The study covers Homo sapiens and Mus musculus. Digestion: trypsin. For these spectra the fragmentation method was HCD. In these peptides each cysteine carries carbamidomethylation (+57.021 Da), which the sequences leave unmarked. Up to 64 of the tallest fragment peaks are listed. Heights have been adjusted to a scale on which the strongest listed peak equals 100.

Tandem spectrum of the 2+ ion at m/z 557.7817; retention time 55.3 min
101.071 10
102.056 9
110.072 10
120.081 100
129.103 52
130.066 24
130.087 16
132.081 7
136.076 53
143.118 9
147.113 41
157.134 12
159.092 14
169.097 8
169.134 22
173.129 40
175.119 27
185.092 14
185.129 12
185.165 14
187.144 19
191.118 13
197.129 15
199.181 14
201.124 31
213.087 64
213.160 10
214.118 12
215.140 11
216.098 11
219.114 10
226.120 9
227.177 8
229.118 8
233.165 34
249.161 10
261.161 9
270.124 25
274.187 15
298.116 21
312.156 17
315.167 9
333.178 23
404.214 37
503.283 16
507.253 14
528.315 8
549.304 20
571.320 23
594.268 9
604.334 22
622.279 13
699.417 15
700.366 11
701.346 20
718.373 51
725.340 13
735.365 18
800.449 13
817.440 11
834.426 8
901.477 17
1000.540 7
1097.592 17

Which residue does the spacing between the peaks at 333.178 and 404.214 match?
Delta = 71.036; match: alanine (A) (residue mass 71.037).

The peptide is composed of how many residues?
Its length is 10 residues.

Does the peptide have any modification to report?
Yes, the following: cyclisation to pyroglutamate on the N-terminus.

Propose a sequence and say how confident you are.
1. [Gln->pyro-Glu]-QWVNTVAGEK, 99%

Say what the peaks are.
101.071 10 Imm-Q
102.056 9 Imm-E
110.072 10 none
120.081 100 none
129.103 52 y1-H2O
130.066 24 none
130.087 16 y1-NH3
132.081 7 none
136.076 53 none
143.118 9 none
147.113 41 y1
157.134 12 none
159.092 14 Imm-W
169.097 8 none
169.134 22 none
173.129 40 none
175.119 27 none
185.092 14 none
185.129 12 none
185.165 14 none
187.144 19 none
191.118 13 none
197.129 15 none
199.181 14 none
201.124 31 none
213.087 64 none
213.160 10 none
214.118 12 none
215.140 11 none
216.098 11 none
219.114 10 none
226.120 9 none
227.177 8 none
229.118 8 none
233.165 34 none
249.161 10 none
261.161 9 none
270.124 25 a2
274.187 15 none
298.116 21 b2
312.156 17 none
315.167 9 y3-H2O
333.178 23 y3
404.214 37 y4
503.283 16 y5
507.253 14 none
528.315 8 none
549.304 20 none
571.320 23 none
594.268 9 b5-H2O
604.334 22 y6
622.279 13 none
699.417 15 none
700.366 11 y7-H2O
701.346 20 y7-NH3
718.373 51 y7
725.340 13 none
735.365 18 none
800.449 13 none
817.440 11 y8
834.426 8 none
901.477 17 none
1000.540 7 none
1097.592 17 none

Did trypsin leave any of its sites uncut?
No site was missed.

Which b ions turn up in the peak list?
b2.

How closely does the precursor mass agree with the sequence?
Theory gives m/z 557.7800; the error is then +3.0 ppm.